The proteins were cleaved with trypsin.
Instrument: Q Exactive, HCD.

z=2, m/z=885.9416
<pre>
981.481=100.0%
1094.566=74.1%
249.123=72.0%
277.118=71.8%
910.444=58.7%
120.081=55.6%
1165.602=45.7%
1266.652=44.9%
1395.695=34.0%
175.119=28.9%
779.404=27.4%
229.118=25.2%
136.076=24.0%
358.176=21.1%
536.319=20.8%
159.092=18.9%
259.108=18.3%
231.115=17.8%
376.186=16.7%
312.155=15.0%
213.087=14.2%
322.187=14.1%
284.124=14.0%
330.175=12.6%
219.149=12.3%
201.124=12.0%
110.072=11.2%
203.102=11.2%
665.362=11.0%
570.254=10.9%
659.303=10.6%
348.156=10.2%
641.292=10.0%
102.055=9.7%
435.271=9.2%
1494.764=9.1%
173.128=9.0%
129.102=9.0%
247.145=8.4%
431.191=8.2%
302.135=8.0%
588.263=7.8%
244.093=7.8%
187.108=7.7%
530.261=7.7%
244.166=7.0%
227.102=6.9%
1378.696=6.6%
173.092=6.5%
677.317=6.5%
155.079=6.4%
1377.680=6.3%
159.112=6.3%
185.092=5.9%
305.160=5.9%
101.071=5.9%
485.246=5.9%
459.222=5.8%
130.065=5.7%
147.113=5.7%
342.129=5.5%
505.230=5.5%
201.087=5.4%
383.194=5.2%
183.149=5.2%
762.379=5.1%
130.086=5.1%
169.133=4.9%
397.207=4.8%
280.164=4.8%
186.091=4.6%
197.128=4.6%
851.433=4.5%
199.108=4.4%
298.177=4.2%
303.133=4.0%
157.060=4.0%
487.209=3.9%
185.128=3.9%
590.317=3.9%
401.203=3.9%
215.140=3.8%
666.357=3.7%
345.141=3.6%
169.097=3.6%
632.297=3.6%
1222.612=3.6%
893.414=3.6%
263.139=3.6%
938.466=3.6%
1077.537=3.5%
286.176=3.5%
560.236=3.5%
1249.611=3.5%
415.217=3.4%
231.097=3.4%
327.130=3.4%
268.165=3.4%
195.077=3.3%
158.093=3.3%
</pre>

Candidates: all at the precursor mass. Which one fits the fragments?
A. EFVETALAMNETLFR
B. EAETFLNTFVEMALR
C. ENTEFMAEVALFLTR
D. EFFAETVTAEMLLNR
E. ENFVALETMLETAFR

A, EFVETALAMNETLFR. Matched fragment ions of the b and y series: 17 for A, 2 for B, 4 for C, 3 for D and 3 for E.

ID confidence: 99%
Identified fragments:
175.12 → y_1
322.19 → y_2
435.27 → y_3
536.32 → y_4
665.36 → y_5
779.40 → y_6
910.44 → y_7
981.48 → y_8
1094.57 → y_9
1165.60 → y_10
1266.65 → y_11
1395.70 → y_12
1494.76 → y_13
277.12 → b_2
376.19 → b_3
505.23 → b_4
677.32 → b_6
158.09 → y_1-NH3
305.16 → y_2-NH3
762.38 → y_6-NH3
893.41 → y_7-NH3
1077.54 → y_9-NH3
1377.68 → y_12-H2O
259.11 → b_2-H2O
358.18 → b_3-H2O
588.26 → b_5-H2O
659.30 → b_6-H2O
102.06 → a_1
249.12 → a_2
173.09 → internal TA
185.13 → internal AL
197.13 → internal TL-H2O
201.12 → internal VE-CO
203.10 → internal ET-CO
213.09 → internal ET-H2O
215.14 → internal TL
219.15 → internal FV-CO
229.12 → internal VE
231.10 → internal ET
244.09 → internal NE
247.15 → internal FV
268.17 → internal TAL-H2O
284.12 → internal ETA-H2O
286.18 → internal TAL
302.14 → internal ETA
327.13 → internal NET-H2O
345.14 → internal NET
401.20 → internal VETA
415.22 → internal ETAL
120.08 → F immonium